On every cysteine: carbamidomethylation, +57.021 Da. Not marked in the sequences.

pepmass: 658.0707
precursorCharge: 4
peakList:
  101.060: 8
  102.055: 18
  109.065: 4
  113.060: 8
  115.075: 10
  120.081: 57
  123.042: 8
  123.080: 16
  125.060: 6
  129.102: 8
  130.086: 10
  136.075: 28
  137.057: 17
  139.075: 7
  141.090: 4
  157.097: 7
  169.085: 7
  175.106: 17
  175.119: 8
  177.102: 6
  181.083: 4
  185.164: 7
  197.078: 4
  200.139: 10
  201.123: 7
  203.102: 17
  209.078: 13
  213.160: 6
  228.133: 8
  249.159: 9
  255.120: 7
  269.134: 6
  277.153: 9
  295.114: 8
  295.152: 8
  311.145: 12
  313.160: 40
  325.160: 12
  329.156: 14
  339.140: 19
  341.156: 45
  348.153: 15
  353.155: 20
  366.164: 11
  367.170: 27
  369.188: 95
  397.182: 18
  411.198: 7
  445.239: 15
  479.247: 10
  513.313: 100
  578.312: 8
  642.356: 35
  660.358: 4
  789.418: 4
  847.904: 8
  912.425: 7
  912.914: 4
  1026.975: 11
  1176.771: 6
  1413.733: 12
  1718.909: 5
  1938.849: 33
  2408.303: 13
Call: TTYLVLDEADRMLDM(+15.99)GFEPQIR
Chance of being right: 65%
Other possibilities: TTYLVLDEADRM(+15.99)LDMGFEPQIR [35%]
Too few site-determining ions to place the modification firmly.
Neutral mass: 2628.254 Da
Peaks accounted for, taking the likeliest candidate: 175.119 y1, 513.313 y4, 642.356 y5, 789.418 y6, 847.904 y14^2+, 912.425 y15^2+, 1938.849 y16, 203.102 b2, 366.164 b3, 479.247 b4, 578.312 b5, 348.153 b3-H2O, 175.106 a2, 102.055 immonium E, 120.081 immonium F, 136.075 immonium Y

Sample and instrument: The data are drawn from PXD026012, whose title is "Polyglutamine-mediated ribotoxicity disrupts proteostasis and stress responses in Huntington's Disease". Organisms in this study: Homo sapiens and Mus musculus. The sample: method: HCD, Orbitrap MS/MS peak list (MaxQuant). Proteolysis was carried out with trypsin. Peaks come from MaxQuant's processed lists, in which most multiply charged fragments are given as 1+.